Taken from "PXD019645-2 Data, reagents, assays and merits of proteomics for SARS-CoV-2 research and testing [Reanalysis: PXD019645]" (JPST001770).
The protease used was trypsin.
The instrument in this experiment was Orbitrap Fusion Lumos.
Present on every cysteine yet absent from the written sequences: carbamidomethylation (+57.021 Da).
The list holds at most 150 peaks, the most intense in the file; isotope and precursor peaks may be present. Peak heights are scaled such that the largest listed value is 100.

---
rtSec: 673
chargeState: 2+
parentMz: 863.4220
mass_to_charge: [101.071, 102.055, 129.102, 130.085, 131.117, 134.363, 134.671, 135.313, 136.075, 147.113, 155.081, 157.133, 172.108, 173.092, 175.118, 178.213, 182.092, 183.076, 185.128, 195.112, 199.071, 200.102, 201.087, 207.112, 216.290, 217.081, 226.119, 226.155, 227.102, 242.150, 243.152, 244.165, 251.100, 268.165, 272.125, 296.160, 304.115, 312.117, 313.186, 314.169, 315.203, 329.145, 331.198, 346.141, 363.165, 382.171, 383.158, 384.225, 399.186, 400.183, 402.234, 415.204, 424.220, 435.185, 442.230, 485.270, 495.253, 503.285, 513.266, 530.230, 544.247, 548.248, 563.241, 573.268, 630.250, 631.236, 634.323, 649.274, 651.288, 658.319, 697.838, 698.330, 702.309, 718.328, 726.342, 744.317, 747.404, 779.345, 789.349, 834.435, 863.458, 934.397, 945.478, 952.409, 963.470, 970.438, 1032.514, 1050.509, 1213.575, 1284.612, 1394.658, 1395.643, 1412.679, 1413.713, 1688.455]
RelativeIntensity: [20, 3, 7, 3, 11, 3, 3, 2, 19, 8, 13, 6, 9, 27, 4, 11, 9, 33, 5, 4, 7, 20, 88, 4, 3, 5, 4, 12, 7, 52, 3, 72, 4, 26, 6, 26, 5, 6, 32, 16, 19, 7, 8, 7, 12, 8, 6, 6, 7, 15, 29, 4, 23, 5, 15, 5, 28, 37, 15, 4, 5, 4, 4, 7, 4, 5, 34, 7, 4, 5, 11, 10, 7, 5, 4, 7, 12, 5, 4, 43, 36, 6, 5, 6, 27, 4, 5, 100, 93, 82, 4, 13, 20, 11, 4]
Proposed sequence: EAIQAYSESLMTSAPK
ID confidence: 0.99
Mods: none; Monoisotopic mass: 1724.8291 Da; Error: +0.2 ppm; Cleavages seen: 14 of 15; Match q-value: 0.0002; Neutral mass: 1724.829 Da; Order not fixed by the main ion series: E1-A2
Explained peaks: [(101.071, "immonium Q"), (102.055, "a1"), (129.102, "y1-H2O"), (130.085, "y1-NH3"), (136.075, "immonium Y"), (147.113, "y1"), (157.133, "internal-AI-CO"), (172.108, "internal-QA-CO"), (173.092, "a2"), (183.076, "b2-H2O"), (185.128, "internal-AI"), (199.071, "internal-SE-H2O"), (200.102, "internal-QA"), (201.087, "b2"), (217.081, "internal-SE"), (226.155, "y2-H2O"), (242.150, "internal-IQ"), (243.152, "internal-IQ iso1"), (244.165, "y2"), (251.100, "internal-YS"), (296.160, "b3-H2O"), (304.115, "internal-SES"), (313.186, "internal-AIQ"), (314.169, "b3"), (315.203, "y3"), (363.165, "internal-QAY"), (384.225, "y4-H2O"), (402.234, "y4"), (424.220, "b4-H2O"), (442.230, "b4"), (485.270, "y5-H2O"), (495.253, "b5-H2O"), (503.285, "y5"), (513.266, "b5"), (634.323, "y6"), (658.319, "b6-H2O"), (697.838, "y13-H2O 2+"), (698.330, "y13-NH3 2+"), (747.404, "y7"), (834.435, "y8"), (945.478, "y9-H2O"), (963.470, "y9"), (1032.514, "y10-H2O"), (1050.509, "y10"), (1213.575, "y11"), (1284.612, "y12"), (1394.658, "y13-H2O"), (1395.643, "y13-NH3"), (1412.679, "y13")]